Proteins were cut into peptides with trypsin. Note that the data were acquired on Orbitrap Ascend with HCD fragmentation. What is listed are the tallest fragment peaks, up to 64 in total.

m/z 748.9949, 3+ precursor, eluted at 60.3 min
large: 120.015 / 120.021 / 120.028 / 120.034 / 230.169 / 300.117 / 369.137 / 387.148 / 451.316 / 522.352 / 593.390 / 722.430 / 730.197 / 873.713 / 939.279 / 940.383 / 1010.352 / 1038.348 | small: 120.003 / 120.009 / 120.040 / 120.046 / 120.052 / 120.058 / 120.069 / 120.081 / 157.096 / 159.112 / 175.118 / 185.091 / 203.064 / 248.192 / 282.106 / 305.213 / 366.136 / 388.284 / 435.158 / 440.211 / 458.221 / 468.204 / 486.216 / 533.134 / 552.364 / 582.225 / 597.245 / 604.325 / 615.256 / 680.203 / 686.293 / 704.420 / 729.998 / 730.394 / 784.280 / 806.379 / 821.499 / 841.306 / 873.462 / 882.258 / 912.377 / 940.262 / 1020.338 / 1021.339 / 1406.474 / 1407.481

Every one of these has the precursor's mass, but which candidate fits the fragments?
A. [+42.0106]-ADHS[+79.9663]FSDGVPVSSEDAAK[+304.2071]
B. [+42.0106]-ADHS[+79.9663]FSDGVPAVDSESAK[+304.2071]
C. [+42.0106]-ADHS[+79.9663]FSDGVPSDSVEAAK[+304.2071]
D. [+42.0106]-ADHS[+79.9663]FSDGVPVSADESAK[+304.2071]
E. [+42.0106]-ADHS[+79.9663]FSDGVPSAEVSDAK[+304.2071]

Candidate C, [+42.0106]-ADHS[+79.9663]FSDGVPSDSVEAAK[+304.2071]. Matching b and y ions: 10 for A, 9 for B, 12 for C, 9 for D and 9 for E.

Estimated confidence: confident, 99%
Peaks accounted for: y1+ 451.32, b9+ 1038.35, y2+ 522.35, y4+ 722.43, y3+ 593.39, a9+ 1010.35, internal-PSD 300.12, b8+ 939.28, internal-PSDS 387.15, b7+ 882.26, internal-PSD-H2O 282.11, internal-PSDSVE 615.26, b5-H3PO4+ 582.23, b3+ 366.14, b8-H3PO4+ 841.31, whole tag 305.21, y9++ 604.33, internal-GV 157.10, internal-PS 185.09, b4+ 533.13, b4-H3PO4+ 435.16, y4-H2O+ 704.42, y5+ 821.50, b13-H2O+ isotope 1407.48, b13-H2O+ 1406.47, b9-H2O+ isotope 1021.34, b7-H3PO4+ 784.28, b9-H2O+ 1020.34, internal-SD 203.06, internal-PSDSV 486.22, b5+ 680.20, F immonium 120.08